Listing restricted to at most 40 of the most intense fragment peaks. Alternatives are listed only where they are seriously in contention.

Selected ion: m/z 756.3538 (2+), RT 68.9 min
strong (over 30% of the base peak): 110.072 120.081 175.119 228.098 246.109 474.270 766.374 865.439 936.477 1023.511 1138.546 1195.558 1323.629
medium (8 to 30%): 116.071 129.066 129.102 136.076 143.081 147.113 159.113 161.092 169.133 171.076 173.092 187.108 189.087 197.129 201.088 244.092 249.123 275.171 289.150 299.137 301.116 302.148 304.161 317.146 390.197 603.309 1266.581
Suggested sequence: STGAGDSAVYEAVER [confident, 99%]
PTMs: none; Molecular formula: C62H98N18O26; Calculated mass: 1510.6900 Da; Intensity explained: 71%; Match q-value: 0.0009; Neutral mass: 1510.693 Da; Peptide ends: one end was not made by the enzyme
Fragment ions: 129.066 int. GA, 136.076 imm. Y, 161.092 a2, 171.076 b2-H2O, 173.092 int. EA-CO, 175.119 y1, 189.087 b2, 201.088 int. EA, 228.098 b3-H2O, 244.092 int. AGD, 246.109 b3, 289.150 a4, 299.137 b4-H2O, 301.116 int. GAGD, 304.161 y2, 317.146 b4, 474.270 y4, 603.309 y5, 766.374 y6, 865.439 y7, 936.477 y8, 1023.511 y9, 1138.546 y10, 1195.558 y11, 1323.629 y13

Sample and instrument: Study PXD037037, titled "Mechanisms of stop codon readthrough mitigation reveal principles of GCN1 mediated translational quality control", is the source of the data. The study's record names Caenorhabditis elegans and Homo sapiens. Digestion enzyme: trypsin. MS instrument: Q Exactive HF | fragmentation: HCD.